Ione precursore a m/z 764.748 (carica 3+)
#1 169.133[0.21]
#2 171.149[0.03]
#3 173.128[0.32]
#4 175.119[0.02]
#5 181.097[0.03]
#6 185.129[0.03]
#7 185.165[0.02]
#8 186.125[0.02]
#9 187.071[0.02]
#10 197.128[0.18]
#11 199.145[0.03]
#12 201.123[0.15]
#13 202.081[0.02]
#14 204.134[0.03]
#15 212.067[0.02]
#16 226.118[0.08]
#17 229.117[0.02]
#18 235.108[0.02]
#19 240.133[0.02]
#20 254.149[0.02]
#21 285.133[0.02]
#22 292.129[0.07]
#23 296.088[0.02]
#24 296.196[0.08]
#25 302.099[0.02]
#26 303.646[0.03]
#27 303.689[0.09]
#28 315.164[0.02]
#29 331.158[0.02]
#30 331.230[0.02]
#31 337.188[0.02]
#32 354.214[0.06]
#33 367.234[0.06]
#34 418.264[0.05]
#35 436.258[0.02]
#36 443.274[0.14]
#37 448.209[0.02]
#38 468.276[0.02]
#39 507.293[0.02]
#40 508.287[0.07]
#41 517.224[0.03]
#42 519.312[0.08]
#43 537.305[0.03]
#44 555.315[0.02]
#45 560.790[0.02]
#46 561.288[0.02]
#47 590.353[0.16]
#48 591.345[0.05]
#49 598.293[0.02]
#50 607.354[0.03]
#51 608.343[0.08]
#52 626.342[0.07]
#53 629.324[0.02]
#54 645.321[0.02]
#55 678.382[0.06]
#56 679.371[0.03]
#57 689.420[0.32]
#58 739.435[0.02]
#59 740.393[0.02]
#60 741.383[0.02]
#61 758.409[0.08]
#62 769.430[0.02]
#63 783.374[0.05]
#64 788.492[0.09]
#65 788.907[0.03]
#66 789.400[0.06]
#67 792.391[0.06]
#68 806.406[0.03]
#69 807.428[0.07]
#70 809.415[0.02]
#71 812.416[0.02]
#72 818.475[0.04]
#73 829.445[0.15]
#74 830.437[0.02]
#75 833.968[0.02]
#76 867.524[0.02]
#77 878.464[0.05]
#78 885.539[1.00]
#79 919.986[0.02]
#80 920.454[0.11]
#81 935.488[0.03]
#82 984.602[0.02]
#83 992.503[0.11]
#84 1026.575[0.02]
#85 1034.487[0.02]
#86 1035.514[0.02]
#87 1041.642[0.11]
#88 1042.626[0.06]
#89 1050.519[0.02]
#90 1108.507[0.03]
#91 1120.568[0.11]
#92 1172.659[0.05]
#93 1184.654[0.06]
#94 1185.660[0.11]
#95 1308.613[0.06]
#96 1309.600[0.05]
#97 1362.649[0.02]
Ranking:
  SINSDKLAYQMGVPVVATSALK	99%
Mods: none
Calculated mass: 2291.2195 Da
Explained intensity: 66%
Species: Streptococcus mutans
Precursor neutral mass: 2291.222 Da
Order not shown by the fragments: S1-I2, S4-D5, A20-K22
Fragment assignments:
  169.133 internal VP-CO
  171.149 internal VV-CO
  173.128 a2
  185.129 internal LA
  197.128 internal VP
  199.145 internal VV
  201.123 b2
  202.081 internal NS
  235.108 internal AY
  254.149 internal GVP
  292.129 internal YQ
  296.196 internal VPV
  315.164 b3
  331.158 internal SDK
  331.230 y3
  367.234 internal PVVA
  418.264 y4
  443.274 y9++
  517.224 b5
  519.312 y5
  555.315 internal PVVATS
  560.790 b10++
  561.288 b10++ iso1
  590.353 y6
  645.321 b6
  689.420 y7
  740.393 b7-H2O
  741.383 b7-NH3
  758.409 b7
  788.492 y8
  812.416 b8-NH3
  829.445 b8
  867.524 y9-H2O
  878.464 b17-H2O++
  885.539 y9
  984.602 y10
  992.503 b9
  1041.642 y11
  1120.568 b10
  1172.659 y12
  1308.613 b12

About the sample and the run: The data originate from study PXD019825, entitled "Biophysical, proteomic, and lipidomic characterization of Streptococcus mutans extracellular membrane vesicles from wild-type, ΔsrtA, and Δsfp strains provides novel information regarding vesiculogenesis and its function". Taxon: Streptococcus mutans serotype C. The digesting enzyme was trypsin. The mass spectrometer was Q Exactive HF.